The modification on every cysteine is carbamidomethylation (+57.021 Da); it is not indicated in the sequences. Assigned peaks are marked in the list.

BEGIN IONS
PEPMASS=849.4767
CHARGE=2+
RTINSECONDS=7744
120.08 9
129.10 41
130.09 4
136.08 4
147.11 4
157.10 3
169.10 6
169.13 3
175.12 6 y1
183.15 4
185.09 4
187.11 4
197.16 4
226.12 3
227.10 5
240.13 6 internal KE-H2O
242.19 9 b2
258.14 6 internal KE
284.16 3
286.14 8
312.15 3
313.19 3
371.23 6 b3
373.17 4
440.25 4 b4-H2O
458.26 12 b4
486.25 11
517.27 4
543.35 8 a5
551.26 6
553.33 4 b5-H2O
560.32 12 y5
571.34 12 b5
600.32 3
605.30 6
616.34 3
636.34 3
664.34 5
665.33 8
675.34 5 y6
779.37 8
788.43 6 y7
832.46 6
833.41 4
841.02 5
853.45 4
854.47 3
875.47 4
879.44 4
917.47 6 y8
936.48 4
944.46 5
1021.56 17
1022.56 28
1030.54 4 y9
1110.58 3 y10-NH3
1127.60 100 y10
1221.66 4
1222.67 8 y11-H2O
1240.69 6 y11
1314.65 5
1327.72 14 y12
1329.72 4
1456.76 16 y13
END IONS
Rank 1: IKESLPIEIDQLSGR [99%]
Modifications: none; Chemical formula: C74H128N20O25; Calculated mass: 1696.9359 Da; Precursor mass error: +1.7 ppm; Bond coverage: 10 of 14; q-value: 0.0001; Precursor neutral mass: 1696.939 Da; Stretches of unproven order: I1-K2, Q11-G14

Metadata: Species in the dataset: Macaca mulatta and Rattus norvegicus. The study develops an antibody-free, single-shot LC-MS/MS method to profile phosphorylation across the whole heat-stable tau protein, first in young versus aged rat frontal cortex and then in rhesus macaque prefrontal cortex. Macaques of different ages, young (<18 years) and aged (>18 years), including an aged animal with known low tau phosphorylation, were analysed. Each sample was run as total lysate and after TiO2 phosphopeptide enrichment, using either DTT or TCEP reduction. The sample: material: dorsolateral prefrontal cortex; time: 19.5 years of age; age group: aged, low tau phosphorylation; extract: heat-stable fraction, total lysate (unenriched). The protease used was trypsin. Measurements were performed with Q Exactive as the instrument.